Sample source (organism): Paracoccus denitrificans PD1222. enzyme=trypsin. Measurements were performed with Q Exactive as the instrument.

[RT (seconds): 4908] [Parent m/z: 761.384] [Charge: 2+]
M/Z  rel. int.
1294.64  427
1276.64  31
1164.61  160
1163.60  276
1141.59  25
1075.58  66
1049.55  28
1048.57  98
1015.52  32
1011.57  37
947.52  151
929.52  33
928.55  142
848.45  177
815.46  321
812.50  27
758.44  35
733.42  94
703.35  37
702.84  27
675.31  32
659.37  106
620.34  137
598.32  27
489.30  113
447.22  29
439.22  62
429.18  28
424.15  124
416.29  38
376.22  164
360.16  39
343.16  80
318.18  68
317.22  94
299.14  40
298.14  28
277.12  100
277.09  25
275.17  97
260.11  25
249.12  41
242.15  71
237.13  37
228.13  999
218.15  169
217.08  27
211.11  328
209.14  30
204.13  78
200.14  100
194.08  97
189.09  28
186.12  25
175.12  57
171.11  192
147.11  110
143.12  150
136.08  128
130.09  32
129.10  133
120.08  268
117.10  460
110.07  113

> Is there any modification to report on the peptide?
Modifications to report: none.

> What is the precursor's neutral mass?
1520.753 Da, i.e. (m/z − 1.00728) × 2.

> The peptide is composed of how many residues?
Number of residues: 14.

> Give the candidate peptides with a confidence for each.
1. VQMDTVDLMLTAGK (99%)

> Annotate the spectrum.
147.11 [y1], 204.13 [y2], 275.17 [y3], 376.22 [y4], 489.30 [y5], 620.34 [y6], 733.42 [y7], 848.45 [y8], 947.52 [y9], 1048.57 [y10], 1163.60 [y11], 1294.64 [y12], 228.13 [b2], 129.10 [y1-H2O], 130.09 [y1-NH3], 186.12 [y2-H2O], 929.52 [y9-H2O], 1276.64 [y12-H2O], 702.84 [y13-H2O 2+], 703.35 [y13-NH3 2+], 211.11 [b2-NH3], 200.14 [a2], 189.09 [internal-DT-CO], 217.08 [internal-DT], 260.11 [internal-QM], 360.16 [internal-DLM]
Further peaks fit a co-eluting peptide: AVFEM[Oxidation]LGVQDVVAK (2+, m/z 761.41): 171.11 [b2], 218.15 [y2], 317.22 [y3], 318.18 [b3], 416.29 [y4], 447.22 [b4], 758.44 [y7], 815.46 [y8], 928.55 [y9], 1075.58 [y10]